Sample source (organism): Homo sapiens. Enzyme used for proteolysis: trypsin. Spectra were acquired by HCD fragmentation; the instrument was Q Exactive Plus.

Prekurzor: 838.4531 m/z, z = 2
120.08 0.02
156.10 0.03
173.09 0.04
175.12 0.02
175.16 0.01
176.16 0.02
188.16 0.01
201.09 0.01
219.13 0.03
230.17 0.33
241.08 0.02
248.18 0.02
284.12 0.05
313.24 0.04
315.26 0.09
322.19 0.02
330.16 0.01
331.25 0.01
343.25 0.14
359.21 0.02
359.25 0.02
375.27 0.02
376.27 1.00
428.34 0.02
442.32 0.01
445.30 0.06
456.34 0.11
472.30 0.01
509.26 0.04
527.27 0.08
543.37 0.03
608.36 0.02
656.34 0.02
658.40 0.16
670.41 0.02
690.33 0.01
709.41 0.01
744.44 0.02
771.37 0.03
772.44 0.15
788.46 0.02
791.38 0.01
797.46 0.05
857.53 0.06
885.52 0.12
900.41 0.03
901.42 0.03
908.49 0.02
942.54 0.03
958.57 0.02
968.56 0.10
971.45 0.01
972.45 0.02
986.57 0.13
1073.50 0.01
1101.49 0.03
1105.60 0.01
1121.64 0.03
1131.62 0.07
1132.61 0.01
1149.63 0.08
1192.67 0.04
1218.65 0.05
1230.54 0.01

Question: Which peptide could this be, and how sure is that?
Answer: (tmt)-IISDNLTYC(triox)K(tmt) [90%]

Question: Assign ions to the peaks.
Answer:
- 376.27: y1
- 527.27: y2
- 690.33: y3
- 791.38: y4
- 343.25: b1
- 456.34: b2
- 543.37: b3
- 658.40: b4
- 772.44: b5
- 885.52: b6
- 986.57: b7
- 1149.63: b8
- 359.25: y1-NH3
- 509.26: y2-H2O
- 968.56: b7-H2O
- 1131.62: b8-H2O
- 1132.61: b8-NH3
- 315.26: a1
- 428.34: a2
- 744.44: a5
- 857.53: a6
- 958.57: a7
- 1121.64: a8
- 230.17: whole tag